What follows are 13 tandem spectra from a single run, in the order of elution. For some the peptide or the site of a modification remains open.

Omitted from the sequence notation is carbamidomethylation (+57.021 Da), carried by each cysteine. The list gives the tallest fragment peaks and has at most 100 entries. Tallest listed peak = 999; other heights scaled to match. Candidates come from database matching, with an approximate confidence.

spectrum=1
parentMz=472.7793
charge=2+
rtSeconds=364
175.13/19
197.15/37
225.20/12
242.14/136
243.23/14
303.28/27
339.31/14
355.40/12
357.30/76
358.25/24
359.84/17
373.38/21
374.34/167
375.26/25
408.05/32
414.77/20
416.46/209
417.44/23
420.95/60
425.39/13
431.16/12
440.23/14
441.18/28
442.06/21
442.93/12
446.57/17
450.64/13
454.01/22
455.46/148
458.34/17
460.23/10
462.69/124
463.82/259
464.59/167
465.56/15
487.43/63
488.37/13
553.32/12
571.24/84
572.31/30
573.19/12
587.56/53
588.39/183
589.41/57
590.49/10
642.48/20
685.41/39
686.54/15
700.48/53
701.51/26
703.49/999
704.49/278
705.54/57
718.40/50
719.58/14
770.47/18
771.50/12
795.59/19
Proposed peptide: LKDTIAQR (0.98)
PTMs: none
Precursor error: -1.1 ppm
Annotation:
* 703.49 = y6+
* 704.49 = y6+ isotope
* 463.82 = prec-H2O++
* 416.46 = y7++
* 588.39 = y5+
* 374.34 = y3+
* 242.14 = b2+
* 487.43 = y4+
* 589.41 = y5+ isotope
* 685.41 = y6-H2O+
* 303.28 = y2+
* 375.26 = y3+ isotope
* 686.54 = y6-H2O+ isotope
* 488.37 = y4+ isotope

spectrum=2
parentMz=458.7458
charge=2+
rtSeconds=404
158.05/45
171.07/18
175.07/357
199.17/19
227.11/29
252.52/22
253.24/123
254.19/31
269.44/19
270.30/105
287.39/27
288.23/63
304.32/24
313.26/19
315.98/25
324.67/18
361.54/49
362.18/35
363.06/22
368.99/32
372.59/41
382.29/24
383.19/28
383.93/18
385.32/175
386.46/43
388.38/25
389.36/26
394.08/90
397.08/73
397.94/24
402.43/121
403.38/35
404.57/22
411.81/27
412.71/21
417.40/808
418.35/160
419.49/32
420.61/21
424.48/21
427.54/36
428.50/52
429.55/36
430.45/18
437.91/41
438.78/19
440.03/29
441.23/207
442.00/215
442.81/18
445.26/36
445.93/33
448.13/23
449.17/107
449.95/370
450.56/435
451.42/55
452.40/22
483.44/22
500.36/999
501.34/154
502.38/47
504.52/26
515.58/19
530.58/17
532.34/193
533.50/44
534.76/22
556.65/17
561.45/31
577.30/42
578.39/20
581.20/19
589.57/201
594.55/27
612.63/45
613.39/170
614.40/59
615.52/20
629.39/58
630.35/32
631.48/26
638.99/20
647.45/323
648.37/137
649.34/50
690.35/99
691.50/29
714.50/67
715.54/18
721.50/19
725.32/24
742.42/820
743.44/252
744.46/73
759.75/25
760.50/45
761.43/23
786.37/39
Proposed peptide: RPM[Oxidation]MPLR (0.65)
Annotation:
* 742.42 = b6+
* 449.95 = prec-H2O++
* 175.07 = y1+
* 743.44 = b6+ isotope
* 532.34 = b4+
* 385.32 = y3+
* 270.30 = y2-H2O+
* 288.23 = y2+
* 629.39 = b5+
* 760.50 = y6+
* 533.50 = b4+ isotope
* 386.46 = y3+ isotope
* 383.19 = b3-H2O+
* 761.43 = y6+ isotope

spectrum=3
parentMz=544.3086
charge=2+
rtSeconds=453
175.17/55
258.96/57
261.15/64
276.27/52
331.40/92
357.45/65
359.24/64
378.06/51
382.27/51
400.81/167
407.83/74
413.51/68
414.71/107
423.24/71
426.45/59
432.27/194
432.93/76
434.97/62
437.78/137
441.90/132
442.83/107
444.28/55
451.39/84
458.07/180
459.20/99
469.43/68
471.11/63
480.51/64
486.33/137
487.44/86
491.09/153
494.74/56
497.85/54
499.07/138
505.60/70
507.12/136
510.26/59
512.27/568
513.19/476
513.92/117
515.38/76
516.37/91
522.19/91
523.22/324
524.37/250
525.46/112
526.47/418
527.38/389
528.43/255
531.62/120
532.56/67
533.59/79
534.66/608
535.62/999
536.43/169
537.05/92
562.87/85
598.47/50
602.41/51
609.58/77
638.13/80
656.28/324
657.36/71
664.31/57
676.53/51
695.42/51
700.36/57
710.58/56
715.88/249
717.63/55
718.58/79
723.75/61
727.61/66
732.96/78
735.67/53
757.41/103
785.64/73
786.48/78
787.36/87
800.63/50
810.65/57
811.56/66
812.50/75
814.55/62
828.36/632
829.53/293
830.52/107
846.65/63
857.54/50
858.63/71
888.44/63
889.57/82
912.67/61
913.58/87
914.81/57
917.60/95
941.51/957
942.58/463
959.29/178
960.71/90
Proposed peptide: GLAERETAIK (0.95)
PTMs: none
Precursor error: -0.6 ppm
Annotation:
* 535.62 = prec-H2O++
* 941.51 = b9+
* 828.36 = b8+
* 942.58 = b9+ isotope
* 656.28 = b6+
* 829.53 = b8+ isotope
* 432.27 = y4+
* 414.71 = b8++ or y7-H2O++
* 757.41 = b7+
* 917.60 = y8+
* 657.36 = b6+ isotope
* 510.26 = b5-NH3+
* 700.36 = y6-NH3+

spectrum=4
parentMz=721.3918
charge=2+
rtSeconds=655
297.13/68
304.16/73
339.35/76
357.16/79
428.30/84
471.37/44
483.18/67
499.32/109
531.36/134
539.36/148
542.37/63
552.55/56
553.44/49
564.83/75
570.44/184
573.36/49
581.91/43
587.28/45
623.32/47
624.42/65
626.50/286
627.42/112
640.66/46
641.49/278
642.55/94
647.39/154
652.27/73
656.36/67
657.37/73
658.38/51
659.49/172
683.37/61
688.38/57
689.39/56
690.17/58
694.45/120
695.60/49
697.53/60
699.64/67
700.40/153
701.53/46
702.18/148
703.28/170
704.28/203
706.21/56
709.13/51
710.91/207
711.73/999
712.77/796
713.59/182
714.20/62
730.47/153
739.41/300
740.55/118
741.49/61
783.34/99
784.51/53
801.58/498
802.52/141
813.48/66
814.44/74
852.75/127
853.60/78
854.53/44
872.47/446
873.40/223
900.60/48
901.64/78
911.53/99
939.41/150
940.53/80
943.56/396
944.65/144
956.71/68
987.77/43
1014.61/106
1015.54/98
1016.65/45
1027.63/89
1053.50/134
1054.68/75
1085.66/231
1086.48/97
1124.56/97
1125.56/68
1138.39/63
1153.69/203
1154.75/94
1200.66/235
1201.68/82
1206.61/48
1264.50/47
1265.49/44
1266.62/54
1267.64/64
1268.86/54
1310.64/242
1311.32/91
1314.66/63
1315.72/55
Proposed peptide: no confident match

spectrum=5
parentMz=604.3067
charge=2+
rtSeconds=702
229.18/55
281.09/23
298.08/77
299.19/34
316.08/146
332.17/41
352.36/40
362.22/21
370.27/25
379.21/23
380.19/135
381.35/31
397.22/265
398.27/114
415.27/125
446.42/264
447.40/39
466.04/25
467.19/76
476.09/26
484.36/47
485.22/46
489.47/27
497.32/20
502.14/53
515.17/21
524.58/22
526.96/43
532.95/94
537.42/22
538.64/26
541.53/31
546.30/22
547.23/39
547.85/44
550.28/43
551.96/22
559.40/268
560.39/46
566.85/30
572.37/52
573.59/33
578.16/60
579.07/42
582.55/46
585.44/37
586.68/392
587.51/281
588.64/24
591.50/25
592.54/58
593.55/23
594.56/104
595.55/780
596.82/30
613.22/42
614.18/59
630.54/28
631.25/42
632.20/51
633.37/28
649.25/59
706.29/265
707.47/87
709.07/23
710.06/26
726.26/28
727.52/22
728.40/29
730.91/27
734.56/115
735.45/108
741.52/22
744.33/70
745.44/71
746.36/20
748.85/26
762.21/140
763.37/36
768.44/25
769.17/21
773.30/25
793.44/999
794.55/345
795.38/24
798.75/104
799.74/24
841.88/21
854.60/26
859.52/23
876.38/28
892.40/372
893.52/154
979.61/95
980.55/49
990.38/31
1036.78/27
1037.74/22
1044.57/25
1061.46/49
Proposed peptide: NGGSVSFINNAK (0.99)
PTMs: none
Precursor error: -0.4 ppm
Annotation:
* 793.44 = y7+
* 595.55 = prec-H2O++
* 892.40 = y8+
* 794.55 = y7+ isotope
* 559.40 = y5+
* 397.22 = b5-H2O+ or y7++
* 706.29 = y6+
* 446.42 = y4+
* 893.52 = y8+ isotope
* 316.08 = b4+
* 762.21 = b8+
* 415.27 = b5+
* 979.61 = y9+
* 707.47 = y6+ isotope
* 298.08 = b4-H2O+
* 745.44 = b8-NH3+
* 744.33 = b8-H2O+
* 649.25 = b7+
* 229.18 = b3+
* 980.55 = y9+ isotope
* 1061.46 = b11+
* 560.39 = y5+ isotope
* 631.25 = b7-H2O+
* 332.17 = y3+
* 447.40 = y4+ isotope
* 763.37 = b8+ isotope
* 876.38 = b9+
* 1044.57 = b11-NH3+
* 746.36 = b8-NH3+ isotope

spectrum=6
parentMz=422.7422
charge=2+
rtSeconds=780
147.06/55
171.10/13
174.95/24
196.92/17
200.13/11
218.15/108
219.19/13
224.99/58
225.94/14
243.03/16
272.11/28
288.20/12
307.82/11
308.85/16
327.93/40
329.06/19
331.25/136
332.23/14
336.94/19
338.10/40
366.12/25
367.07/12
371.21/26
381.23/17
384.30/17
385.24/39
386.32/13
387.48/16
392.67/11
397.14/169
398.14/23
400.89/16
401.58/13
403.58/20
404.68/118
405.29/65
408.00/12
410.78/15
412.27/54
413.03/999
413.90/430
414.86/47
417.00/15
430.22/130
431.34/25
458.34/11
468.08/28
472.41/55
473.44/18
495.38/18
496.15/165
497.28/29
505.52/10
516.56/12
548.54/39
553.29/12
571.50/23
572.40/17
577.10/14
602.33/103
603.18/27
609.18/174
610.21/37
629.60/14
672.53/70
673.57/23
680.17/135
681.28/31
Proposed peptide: EIGDVLAK (0.80)
Annotation:
* 609.18 = b6-H2O+
* 397.14 = b4-H2O+
* 496.15 = b5-H2O+
* 331.25 = y3+
* 430.22 = y4+
* 218.15 = y2+
* 602.33 = y6+
* 147.06 = y1+
* 412.27 = y4-H2O+
* 610.21 = b6-H2O+ isotope
* 497.28 = b5-H2O+ isotope
* 272.11 = a3+
* 603.18 = y6+ isotope
* 431.34 = y4+ isotope
* 398.14 = b4-H2O+ isotope

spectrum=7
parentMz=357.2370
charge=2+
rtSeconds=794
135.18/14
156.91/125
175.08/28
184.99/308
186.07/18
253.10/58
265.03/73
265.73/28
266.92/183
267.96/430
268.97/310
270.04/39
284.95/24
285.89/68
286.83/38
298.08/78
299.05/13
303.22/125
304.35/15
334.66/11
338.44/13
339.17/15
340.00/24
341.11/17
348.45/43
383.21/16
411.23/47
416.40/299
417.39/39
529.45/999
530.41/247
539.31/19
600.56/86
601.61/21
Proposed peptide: LALGALR (0.25) or IALGIAR (0.25) or IALAVAR (0.05)
More than one peptide fits the precursor and some of the fragments.
Annotation, assuming the first:
* 529.45 = y5+
* 184.99 = b2+
* 416.40 = y4+
* 530.41 = y5+ isotope
* 156.91 = a2+ or y1-H2O+
* 600.56 = y6+
* 298.08 = b3+
* 417.39 = y4+ isotope
* 175.08 = y1+
* 601.61 = y6+ isotope

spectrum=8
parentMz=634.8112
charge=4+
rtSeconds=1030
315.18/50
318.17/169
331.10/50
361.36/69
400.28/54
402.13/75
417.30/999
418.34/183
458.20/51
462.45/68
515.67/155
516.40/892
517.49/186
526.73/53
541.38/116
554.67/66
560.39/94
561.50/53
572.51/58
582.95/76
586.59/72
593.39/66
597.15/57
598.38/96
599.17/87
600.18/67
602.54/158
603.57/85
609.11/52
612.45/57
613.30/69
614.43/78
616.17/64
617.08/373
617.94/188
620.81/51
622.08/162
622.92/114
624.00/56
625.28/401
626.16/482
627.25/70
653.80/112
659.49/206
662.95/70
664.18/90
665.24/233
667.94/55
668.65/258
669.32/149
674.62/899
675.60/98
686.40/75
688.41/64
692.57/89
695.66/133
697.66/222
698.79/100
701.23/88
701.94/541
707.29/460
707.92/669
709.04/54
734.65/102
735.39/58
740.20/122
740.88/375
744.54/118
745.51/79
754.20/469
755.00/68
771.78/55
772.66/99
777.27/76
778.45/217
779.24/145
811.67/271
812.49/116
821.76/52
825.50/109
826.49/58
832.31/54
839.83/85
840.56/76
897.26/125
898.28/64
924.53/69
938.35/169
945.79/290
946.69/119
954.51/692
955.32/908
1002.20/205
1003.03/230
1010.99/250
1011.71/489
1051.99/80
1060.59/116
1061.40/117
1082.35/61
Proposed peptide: unidentified

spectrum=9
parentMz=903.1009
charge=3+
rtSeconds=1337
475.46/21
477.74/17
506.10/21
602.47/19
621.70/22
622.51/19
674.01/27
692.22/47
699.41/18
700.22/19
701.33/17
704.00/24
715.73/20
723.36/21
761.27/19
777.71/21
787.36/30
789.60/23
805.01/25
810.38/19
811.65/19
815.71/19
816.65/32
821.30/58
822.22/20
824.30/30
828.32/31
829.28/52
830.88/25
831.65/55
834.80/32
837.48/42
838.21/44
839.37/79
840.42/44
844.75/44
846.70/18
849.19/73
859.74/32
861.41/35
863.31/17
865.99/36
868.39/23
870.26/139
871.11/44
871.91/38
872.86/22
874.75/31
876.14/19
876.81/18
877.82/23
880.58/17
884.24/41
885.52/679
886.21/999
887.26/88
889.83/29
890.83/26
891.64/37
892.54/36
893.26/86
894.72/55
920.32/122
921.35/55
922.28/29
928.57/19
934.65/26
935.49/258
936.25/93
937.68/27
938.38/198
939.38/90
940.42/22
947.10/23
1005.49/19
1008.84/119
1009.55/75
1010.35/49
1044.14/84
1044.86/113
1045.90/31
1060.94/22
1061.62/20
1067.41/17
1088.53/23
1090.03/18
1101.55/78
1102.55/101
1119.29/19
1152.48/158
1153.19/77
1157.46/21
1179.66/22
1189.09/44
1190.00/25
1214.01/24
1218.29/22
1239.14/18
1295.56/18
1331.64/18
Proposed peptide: DTGMTDAFVPCGGRPESIDLISVNR (0.99)
PTMs: only the fixed ones
Precursor error: +2.5 ppm
Annotation:
* 885.52 = y16++
* 938.38 = b9+
* 1152.48 = y21++
* 920.32 = b9-H2O+
* 1008.84 = y18++
* 939.38 = b9+ isotope
* 1044.14 = y19++
* 839.37 = b8+
* 921.35 = b9-H2O+ isotope
* 692.22 = b7+
* 840.42 = b8+ isotope
* 506.10 = b5+

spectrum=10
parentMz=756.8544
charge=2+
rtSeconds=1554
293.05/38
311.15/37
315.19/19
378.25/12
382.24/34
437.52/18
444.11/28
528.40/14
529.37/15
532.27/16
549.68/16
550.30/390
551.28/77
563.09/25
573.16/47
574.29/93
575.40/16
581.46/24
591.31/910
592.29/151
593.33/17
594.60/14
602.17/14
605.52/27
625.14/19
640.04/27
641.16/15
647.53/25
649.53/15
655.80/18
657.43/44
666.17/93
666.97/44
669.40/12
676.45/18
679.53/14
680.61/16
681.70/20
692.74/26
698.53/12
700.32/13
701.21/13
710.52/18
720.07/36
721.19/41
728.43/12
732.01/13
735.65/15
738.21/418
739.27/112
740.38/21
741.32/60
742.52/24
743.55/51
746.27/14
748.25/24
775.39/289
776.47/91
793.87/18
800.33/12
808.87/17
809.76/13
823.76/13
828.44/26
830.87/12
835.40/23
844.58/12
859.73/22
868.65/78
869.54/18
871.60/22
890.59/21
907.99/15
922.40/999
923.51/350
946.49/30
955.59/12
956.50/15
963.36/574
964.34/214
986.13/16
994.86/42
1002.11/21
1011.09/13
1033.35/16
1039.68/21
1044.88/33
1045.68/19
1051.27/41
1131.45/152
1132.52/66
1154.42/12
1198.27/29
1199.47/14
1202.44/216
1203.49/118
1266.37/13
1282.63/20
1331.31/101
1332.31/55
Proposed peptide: no reliable match

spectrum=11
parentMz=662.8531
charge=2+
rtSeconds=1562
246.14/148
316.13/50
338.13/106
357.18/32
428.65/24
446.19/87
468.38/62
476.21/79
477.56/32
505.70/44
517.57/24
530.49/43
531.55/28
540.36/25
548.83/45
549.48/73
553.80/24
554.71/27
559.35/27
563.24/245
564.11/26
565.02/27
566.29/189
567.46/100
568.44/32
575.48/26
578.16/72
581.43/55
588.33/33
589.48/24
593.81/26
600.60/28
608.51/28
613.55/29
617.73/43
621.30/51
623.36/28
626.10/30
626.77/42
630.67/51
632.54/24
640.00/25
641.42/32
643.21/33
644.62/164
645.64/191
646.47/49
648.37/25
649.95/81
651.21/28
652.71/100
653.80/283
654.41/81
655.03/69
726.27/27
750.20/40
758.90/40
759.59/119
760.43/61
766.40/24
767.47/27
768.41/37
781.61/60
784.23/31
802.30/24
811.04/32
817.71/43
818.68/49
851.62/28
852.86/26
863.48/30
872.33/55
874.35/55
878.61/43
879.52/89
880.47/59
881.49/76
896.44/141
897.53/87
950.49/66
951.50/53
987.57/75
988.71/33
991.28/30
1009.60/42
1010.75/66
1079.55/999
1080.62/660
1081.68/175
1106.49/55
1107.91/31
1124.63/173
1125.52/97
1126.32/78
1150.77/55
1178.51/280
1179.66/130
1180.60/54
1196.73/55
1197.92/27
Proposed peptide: none found

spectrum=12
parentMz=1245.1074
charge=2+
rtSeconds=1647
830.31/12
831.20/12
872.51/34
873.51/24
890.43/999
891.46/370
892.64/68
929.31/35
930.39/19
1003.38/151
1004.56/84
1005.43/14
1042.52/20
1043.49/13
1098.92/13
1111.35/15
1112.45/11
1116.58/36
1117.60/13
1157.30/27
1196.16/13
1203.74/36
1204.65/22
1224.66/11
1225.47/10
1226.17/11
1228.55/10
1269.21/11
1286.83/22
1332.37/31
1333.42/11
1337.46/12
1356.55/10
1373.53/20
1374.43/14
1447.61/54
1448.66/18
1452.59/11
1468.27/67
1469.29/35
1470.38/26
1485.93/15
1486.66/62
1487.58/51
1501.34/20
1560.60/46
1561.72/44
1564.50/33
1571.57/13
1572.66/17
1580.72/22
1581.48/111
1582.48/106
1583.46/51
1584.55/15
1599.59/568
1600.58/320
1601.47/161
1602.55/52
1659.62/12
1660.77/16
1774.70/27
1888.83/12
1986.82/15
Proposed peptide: VCQDVLDVLDESLIPNSATGESK (0.90)
PTMs: only the fixed ones
Precursor error: -0.0 ppm
Annotation:
* 890.43 = y9+
* 1599.59 = b14+
* 891.46 = y9+ isotope
* 1600.58 = b14+ isotope
* 1003.38 = y10+
* 1581.48 = b14-H2O+
* 1582.48 = b14-H2O+ isotope
* 1004.56 = y10+ isotope
* 1486.66 = b13+
* 1447.61 = y14+
* 1487.58 = b13+ isotope
* 1560.60 = y15+
* 1561.72 = y15+ isotope
* 1116.58 = y11+
* 929.31 = b8+
* 872.51 = y9-H2O+
* 1774.70 = y17+
* 1157.30 = b10+
* 873.51 = y9-H2O+ isotope
* 1042.52 = b9+
* 930.39 = b8+ isotope
* 1448.66 = y14+ isotope
* 1117.60 = y11+ isotope
* 1043.49 = b9+ isotope

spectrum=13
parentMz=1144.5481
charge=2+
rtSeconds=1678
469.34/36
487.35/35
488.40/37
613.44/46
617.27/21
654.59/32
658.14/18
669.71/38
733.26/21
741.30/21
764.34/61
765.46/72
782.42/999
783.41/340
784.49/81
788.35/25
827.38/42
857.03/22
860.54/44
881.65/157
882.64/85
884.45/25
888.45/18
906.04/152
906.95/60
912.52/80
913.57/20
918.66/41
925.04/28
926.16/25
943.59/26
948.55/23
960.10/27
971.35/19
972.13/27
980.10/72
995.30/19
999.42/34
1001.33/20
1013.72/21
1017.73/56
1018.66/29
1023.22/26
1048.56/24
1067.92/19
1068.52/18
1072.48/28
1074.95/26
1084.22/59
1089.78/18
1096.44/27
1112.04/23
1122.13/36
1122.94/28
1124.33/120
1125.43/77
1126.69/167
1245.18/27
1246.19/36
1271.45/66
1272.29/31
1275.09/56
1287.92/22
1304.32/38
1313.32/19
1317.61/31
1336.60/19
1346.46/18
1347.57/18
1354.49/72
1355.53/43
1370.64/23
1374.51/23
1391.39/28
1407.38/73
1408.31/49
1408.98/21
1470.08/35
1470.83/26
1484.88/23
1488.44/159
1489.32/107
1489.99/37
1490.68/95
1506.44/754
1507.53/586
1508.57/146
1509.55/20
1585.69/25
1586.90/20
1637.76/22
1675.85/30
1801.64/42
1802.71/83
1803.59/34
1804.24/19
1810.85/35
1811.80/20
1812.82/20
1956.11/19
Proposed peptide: no confident match

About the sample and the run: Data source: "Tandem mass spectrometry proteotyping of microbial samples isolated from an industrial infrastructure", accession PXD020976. The digesting enzyme was trypsin. The spectra were recorded on LTQ Orbitrap. The fragment scans are low resolution (about ±0.5 m/z).